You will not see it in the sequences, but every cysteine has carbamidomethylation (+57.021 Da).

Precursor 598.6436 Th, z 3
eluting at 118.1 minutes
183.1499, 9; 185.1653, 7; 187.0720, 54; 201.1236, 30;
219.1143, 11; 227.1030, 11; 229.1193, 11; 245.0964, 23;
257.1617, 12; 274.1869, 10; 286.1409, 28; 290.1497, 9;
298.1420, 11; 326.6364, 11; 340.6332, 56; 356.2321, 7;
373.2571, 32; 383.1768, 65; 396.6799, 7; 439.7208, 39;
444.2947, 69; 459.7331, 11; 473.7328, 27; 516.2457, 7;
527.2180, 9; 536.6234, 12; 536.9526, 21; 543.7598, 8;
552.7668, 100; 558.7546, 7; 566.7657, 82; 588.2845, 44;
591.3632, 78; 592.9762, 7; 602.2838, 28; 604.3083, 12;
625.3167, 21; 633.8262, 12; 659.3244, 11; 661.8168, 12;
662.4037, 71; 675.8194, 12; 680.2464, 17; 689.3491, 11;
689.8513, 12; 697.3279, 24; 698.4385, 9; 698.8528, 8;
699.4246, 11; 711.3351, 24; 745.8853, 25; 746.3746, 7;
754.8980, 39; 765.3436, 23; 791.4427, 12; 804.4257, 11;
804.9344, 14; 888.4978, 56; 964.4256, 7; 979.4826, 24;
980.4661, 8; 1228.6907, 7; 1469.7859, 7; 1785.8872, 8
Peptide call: GEVLENLIPEAFAVVR, carrying a calcium ion in place of two protons (+37.947 Da) at an undetermined site
Estimated confidence: 90%
Also possible: none close
Matched peaks: 187.0720 [b2], 257.1617 [y2-NH3], 274.1869 [y2], 286.1409 [b3], 290.1497 [AFA internal], 298.1420 [PEA internal], 356.2321 [y3-NH3], 373.2571 [y3], 444.2947 [y4], 516.2457 [PEAFA internal], 536.6234 [y14^3+], 536.9526 [y14^3+ iso1], 591.3632 [y5], 662.4037 [y6], 689.3491 [y12-H2O^2+], 689.8513 [y12-H2O^2+ iso1], 745.8853 [y13-H2O^2+], 746.3746 [y13-NH3^2+], 754.8980 [y13^2+], 791.4427 [y7], 804.4257 [y14^2+], 804.9344 [y14^2+ iso1], 888.4978 [y8]

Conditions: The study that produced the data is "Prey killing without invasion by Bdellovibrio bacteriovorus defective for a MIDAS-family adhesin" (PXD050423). Sample details: organism: Escherichia coli prey with Bdellovibrio bacteriovorus predator; strain: B. bacteriovorus HD100 Δbd0875 on E. coli S17-1; material: empty bdelloplasts enriched by Percoll gradient; genotype: predator deletion of bd0875 (MIDAS adhesin). The peptides result from digestion with trypsin. Fragmentation by HCD; spectra measured on Q Exactive.